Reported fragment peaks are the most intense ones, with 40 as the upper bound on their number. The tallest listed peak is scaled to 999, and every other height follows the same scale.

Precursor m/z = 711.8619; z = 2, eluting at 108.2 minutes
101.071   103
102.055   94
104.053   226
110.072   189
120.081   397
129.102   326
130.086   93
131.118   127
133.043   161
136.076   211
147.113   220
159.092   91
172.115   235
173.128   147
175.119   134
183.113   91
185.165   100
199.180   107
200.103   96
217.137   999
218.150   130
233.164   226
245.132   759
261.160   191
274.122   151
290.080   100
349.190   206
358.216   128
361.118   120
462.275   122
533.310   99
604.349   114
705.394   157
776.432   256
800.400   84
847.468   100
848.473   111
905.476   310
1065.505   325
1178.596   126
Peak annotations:
- 102.055: imm E
- 104.053: imm M
- 129.102: y1-18
- 130.086: y1-17
- 133.043: imm C(cam)
- 147.113: y1
- 217.137: a2
- 218.150: y2
- 245.132: b2
- 274.122: int LC(+57.02)
- 290.080: int C(+57.02)E
- 349.190: y3
- 358.216: b3
- 361.118: int C(+57.02)EA
- 462.275: y4
- 533.310: y5
- 604.349: y6
- 705.394: y7
- 776.432: y8
- 905.476: y9
- 1065.505: y10
- 1178.596: y11
Candidate: MLLC(+57.02)EATAAIMAK (prob. 0.99)
Mods: carbamidomethylation on C4
Calculated monoisotopic mass: 1421.7081 Da
Share of listed intensity explained: 66%
Bond coverage: 11 of 12
Protein: Arginine--tRNA ligase, cytoplasmic (rars1, A0A8C4GW49)
Residues: 665-677
Observed mass: 1421.709 Da

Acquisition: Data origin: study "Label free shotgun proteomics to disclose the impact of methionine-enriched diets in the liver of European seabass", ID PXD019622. Taxon: Dicentrarchus labrax. Proteolysis was carried out with trypsin. Instrument | Q Exactive.